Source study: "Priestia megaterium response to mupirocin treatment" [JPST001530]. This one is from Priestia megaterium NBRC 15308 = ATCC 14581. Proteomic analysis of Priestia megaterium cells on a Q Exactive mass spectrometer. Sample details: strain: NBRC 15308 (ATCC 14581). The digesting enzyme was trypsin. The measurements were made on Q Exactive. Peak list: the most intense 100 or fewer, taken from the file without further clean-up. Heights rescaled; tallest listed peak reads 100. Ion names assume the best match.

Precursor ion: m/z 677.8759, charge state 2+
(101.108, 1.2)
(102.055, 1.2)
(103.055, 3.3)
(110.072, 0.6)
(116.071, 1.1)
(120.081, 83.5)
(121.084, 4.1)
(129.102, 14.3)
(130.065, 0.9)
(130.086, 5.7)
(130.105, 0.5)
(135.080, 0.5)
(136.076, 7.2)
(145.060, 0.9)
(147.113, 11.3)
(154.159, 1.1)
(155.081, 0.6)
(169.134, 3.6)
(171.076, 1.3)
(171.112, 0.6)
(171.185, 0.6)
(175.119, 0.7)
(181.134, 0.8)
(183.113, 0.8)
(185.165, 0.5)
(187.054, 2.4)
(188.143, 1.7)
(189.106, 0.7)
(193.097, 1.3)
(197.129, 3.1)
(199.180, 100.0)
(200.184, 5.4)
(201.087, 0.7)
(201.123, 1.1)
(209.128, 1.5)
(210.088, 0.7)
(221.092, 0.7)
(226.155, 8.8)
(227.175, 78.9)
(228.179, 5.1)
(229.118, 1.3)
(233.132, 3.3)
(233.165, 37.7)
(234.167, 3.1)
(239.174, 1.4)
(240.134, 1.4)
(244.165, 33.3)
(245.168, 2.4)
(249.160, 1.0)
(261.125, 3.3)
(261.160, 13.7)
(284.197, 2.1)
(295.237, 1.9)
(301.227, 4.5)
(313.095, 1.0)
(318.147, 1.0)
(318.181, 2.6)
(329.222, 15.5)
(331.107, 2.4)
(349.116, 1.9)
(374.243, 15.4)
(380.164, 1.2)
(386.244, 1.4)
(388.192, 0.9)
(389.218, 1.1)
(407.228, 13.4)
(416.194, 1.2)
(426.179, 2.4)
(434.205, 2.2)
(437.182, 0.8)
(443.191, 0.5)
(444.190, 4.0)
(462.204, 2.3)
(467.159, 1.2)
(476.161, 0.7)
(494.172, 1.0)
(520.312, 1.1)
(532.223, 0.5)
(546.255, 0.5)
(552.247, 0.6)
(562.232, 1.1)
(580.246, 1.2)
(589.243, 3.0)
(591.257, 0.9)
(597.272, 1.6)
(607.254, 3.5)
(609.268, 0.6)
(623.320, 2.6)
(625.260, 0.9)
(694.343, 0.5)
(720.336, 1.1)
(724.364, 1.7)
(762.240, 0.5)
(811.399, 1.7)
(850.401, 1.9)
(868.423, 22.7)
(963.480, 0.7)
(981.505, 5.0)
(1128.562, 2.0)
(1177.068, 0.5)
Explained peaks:
| m/z | ion |
|---|---|
| 147.113 | y1+ |
| 244.165 | y2+ |
| 407.228 | y3+ |
| 520.312 | y4+ |
| 623.320 | y5+ |
| 724.364 | y6+ |
| 811.399 | y7+ |
| 868.423 | y8+ |
| 981.505 | y9+ |
| 227.175 | b2+ |
| 374.243 | b3+ |
| 129.102 | y1-H2O+ |
| 130.086 | y1-NH3+ |
| 226.155 | y2-H2O+ |
| 389.218 | y3-H2O+ |
| 199.180 | a2+ |
| 145.060 | int GS |
| 171.112 | int LG |
| 233.165 | int LF-CO |
| 261.125 | int YP |
| 261.160 | int LF |
| 318.147 | int TCI |
| 318.181 | int FLG |
| 349.116 | int GSTC |
| 380.164 | int CIY |
| 101.108 | immonium K |
| 120.081 | immonium F |
| 136.076 | immonium Y |
| 121.084 | immonium F 13C |
| 130.105 | y1-H2O+ 13C |
| 200.184 | a2+ 13C |
| 228.179 | b2+ 13C |
| 234.167 | int LF-CO 13C |
| 245.168 | y2+ 13C |
Likeliest peptide: LLFLGSTCIYPK (99%)
Modifications: none | Monoisotopic mass: 1353.7366 Da | Bonds covered: 10 of 11 | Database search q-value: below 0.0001 | Source protein: GDP-L-fucose synthase (fcl, A0A0B6AIT9) | Precursor neutral mass: 1353.737 Da